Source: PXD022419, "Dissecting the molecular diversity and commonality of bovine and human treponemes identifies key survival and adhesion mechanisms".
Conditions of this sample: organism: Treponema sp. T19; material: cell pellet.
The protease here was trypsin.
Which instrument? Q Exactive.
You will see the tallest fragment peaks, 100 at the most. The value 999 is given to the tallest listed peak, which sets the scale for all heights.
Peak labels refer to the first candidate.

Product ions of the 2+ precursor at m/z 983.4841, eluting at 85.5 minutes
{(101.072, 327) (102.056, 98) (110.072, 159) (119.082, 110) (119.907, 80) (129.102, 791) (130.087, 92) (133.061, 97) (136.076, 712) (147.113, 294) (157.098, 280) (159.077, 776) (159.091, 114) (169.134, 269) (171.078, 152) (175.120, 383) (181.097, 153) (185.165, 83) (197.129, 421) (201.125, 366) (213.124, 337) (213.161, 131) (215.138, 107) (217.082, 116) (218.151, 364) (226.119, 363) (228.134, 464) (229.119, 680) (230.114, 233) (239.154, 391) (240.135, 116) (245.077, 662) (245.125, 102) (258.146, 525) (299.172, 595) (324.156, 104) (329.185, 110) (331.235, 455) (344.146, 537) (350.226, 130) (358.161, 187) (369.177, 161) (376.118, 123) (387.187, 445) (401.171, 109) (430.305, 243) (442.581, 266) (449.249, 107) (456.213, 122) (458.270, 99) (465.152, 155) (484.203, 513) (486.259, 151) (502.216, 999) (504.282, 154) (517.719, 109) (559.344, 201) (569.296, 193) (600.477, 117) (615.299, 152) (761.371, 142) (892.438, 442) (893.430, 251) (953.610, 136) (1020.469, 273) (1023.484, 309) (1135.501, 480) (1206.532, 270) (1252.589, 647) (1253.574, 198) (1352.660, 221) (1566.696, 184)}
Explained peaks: Imm-Q = 101.072, Imm-E = 102.056, y1-H2O = 129.102, y1-NH3 = 130.087, y1 = 147.113, b2 = 159.077, y2-NH3 = 201.125, y2 = 218.151, b3-H2O = 240.135, b3 = 258.146, internal-VTQ = 329.185, y3 = 331.235, internal-VED = 344.146, internal-EDI = 358.161, b4-H2O = 369.177, internal-MDE = 376.118, b4 = 387.187, y4 = 430.305, internal-MSMD = 465.152, b5-H2O = 484.203, b5 = 502.216, y5 = 559.344, b6 = 615.299, y8 = 892.438, y9 = 1023.484, y11 = 1252.589
Candidate sequences:
1) TGVEDIVTQMSMDEVLAK (0.99)
Formula: C82H140N20O31S2 | Theoretical neutral mass: 1964.9435 Da | Explained intensity: 46% | Cleavages seen: 13 of 17 | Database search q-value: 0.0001 | Protein: D-lactate dehydrogenase (HMPREF9195_01426, A0AA87NM46) | Location: 181-198